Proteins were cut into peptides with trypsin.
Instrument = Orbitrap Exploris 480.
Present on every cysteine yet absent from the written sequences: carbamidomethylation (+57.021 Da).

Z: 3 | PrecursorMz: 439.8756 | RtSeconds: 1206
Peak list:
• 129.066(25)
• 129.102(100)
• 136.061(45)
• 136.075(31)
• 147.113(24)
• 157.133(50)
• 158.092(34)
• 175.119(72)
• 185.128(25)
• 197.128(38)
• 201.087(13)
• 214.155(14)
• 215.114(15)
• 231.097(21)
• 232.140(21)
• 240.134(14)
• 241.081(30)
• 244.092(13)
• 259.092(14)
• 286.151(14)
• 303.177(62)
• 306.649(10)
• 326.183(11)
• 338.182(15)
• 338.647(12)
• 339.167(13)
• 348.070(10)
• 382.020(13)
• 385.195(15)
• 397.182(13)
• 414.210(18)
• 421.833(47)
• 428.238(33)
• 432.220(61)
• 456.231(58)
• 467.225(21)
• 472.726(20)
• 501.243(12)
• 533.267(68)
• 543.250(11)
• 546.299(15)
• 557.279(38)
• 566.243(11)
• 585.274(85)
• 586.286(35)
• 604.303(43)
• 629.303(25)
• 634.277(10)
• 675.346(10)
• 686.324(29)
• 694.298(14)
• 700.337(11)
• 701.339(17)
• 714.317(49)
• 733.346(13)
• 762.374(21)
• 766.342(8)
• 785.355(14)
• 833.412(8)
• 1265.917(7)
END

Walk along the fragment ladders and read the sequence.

With m/z 439.8756 and charge 3+, the precursor has a neutral mass of 1316.605 Da.

y-ion series, C-terminus onward, starting at 19.018 (water plus a proton):
y1 175.119: +156.101 = R
y2 232.140: +57.021 = G
y3 303.177: +71.037 = A
y4 432.220: +129.043 = E
y5 533.267: +101.047 = T
y6 604.303: +71.036 = A
y7 733.346: +129.043 = E
Interval from the last y ion to the full peptide (MH+): 584.27 = an open gap

b ions read from the N-terminal end; the starting point is a proton (1.007):
b(n) 385.195: +384.188 = an open gap
b(n) 456.231: +71.036 = A
b(n) 585.274: +129.043 = E
b(n) 714.317: +129.043 = E
b(n) 785.355: +71.038 = A

The steps fix {384.188}AEEATEAGR, where a mass stands for residues that they leave open.

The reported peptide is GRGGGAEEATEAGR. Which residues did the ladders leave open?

GRGGG accounts for the 384.188 gap (calc. 384.187).
Calculated mass 1316.607 Da; observed 1316.605 Da.

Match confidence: firm
Fragment assignments: [(585.274, "b7"), (175.119, "y1"), (533.267, "y5"), (303.177, "y3"), (432.220, "y4"), (456.231, "b6"), (714.317, "b8"), (604.303, "y6"), (557.279, "a7"), (158.092, "y1-NH3"), (428.238, "a6"), (241.081, "int(EE-H2O)"), (686.324, "a8"), (129.066, "int(GA)"), (232.140, "y2"), (231.097, "int(TE)"), (414.210, "y4-H2O"), (385.195, "b5"), (215.114, "y2-NH3"), (286.151, "y3-NH3"), (259.092, "int(EE)"), (785.355, "b9"), (733.346, "y7"), (201.087, "int(AE)")]